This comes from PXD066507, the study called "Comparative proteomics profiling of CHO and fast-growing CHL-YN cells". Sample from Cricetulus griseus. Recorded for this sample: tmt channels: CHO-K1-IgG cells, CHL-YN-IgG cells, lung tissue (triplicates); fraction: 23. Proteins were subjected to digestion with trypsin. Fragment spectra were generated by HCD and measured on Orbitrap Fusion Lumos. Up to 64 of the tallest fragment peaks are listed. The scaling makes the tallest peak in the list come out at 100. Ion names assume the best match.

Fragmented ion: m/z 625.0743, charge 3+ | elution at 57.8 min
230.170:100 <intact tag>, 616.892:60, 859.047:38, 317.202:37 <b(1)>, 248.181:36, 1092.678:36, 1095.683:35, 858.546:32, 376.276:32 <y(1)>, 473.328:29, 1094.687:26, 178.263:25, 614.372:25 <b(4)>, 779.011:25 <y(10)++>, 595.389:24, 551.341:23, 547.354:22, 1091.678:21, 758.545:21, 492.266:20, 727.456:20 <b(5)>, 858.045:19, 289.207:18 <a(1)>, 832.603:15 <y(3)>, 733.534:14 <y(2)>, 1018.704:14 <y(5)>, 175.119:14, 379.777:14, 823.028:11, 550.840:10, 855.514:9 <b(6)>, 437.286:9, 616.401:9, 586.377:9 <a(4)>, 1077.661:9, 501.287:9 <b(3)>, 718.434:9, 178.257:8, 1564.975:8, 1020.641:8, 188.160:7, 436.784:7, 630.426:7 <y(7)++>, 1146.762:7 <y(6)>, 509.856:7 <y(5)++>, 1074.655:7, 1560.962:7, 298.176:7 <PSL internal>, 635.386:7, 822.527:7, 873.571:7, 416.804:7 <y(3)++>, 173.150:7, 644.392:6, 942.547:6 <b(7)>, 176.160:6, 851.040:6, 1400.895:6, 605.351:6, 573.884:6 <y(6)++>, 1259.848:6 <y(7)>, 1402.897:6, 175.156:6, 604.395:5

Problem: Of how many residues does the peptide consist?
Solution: 11 residues long.

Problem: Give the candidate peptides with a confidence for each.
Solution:
* [+229.1629]-SPSLLQSVVK[+229.1629]K[+229.1629] [0.99]